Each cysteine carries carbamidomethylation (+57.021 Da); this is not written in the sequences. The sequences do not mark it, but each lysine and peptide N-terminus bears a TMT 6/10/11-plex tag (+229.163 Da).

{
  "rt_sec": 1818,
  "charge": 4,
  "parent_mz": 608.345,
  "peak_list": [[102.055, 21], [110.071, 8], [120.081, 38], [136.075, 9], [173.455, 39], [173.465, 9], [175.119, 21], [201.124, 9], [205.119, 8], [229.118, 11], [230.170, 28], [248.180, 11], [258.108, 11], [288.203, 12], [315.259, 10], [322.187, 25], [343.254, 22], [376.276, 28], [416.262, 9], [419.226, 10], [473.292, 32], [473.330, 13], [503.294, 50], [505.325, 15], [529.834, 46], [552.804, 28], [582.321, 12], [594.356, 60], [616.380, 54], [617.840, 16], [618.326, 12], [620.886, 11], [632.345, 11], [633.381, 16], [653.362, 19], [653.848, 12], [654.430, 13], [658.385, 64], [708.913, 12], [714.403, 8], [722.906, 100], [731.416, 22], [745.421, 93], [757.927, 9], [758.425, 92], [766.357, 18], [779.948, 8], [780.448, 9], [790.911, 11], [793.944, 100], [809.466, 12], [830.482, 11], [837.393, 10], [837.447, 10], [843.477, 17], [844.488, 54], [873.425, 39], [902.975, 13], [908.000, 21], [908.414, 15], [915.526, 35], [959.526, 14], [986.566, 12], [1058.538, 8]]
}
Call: TQKEIEQEAAVELSQLR - very strong
Modified residues: only the fixed ones
Calculated monoisotopic mass: 2429.3531 Da
Explained intensity: 60%
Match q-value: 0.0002
Source protein: Cytochrome b-c1 complex subunit Rieske, mitochondrial (UQCRFS1, P47985)
Taxon: Homo sapiens
Measured neutral mass: 2429.351 Da
Residues whose order the peaks leave open: T1-E4
Fragment ions: 102.055: E immonium, 175.119: y1, 201.124: internal LS, 229.118: internal VE, 230.170: tag ion, 258.108: internal EQ, 288.203: y2, 416.262: y3, 473.292: b4++, 503.294: y4, 529.834: b5++, 594.356: b6++, 616.380: y5, 658.385: b7++, 722.906: b8++, 745.421: y6, 758.425: b9++, 793.944: b10++, 843.477: b11++, 844.488: y7, 908.000: b12++, 915.526: y8, 986.566: y9

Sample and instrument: Sample: Homo sapiens. Sample details: material: sperm from semen; clinical group: normal. The proteins had been digested by trypsin. The peptide ions were fragmented by HCD; the mass spectrometer was Orbitrap Fusion.